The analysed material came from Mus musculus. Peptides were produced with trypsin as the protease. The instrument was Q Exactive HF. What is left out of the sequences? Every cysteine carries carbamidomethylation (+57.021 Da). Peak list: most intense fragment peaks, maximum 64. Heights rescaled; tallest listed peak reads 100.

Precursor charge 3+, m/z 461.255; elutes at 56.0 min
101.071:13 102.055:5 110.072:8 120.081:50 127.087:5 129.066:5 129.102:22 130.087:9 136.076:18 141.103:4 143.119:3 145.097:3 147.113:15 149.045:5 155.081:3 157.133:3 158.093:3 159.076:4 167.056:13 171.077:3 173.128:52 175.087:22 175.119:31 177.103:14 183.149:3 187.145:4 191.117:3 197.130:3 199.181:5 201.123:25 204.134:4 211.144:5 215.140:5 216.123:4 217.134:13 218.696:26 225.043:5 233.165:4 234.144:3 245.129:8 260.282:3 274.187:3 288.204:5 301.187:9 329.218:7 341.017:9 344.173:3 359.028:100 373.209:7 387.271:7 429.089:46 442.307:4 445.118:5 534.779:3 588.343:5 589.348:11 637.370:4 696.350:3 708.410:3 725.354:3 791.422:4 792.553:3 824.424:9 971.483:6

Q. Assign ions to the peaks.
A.
m/z 147.113: y_1 +K
m/z 373.209: y_3 +PE
m/z 725.354: y_6 +NTH
m/z 824.424: y_7 +V
m/z 971.483: y_8 +F
m/z 534.779: y_9²⁺ +P
m/z 201.123: b_2 +TV
m/z 129.102: y_1-H2O
m/z 130.087: y_1-NH3
m/z 173.128: a_2
m/z 696.350: PFVNTH internal
m/z 102.055: immonium E
m/z 110.072: immonium H
m/z 120.081: immonium F

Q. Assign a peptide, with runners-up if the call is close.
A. TVLPFVNTHPEK
Probability: 0.99